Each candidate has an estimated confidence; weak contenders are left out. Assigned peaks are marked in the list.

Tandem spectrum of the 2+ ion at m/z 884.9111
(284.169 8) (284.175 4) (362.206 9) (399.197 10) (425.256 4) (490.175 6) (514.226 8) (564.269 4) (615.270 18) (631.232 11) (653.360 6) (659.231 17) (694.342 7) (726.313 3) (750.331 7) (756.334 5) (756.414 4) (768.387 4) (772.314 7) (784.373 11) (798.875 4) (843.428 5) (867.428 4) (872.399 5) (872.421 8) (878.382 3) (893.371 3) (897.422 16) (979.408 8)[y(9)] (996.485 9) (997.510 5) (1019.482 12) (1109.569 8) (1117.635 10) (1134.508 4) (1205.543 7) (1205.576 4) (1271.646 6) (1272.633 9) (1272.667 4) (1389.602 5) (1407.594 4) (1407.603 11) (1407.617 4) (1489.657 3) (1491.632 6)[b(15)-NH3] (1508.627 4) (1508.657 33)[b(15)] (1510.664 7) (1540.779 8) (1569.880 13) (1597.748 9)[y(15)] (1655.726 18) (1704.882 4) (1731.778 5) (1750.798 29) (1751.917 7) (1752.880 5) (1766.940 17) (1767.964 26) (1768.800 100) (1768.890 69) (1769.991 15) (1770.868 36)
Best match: GNLAAYSISEGGSDWNK (60%) or something else (40%)

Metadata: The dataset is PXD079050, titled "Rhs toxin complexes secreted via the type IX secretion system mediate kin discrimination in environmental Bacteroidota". The sample derives from Chryseobacterium nematophagum. The sample: material: culture supernatant (secreted proteins); time: overnight culture; extract: TCA precipitation. Proteins were subjected to digestion with trypsin. Instrument | timsTOF HT.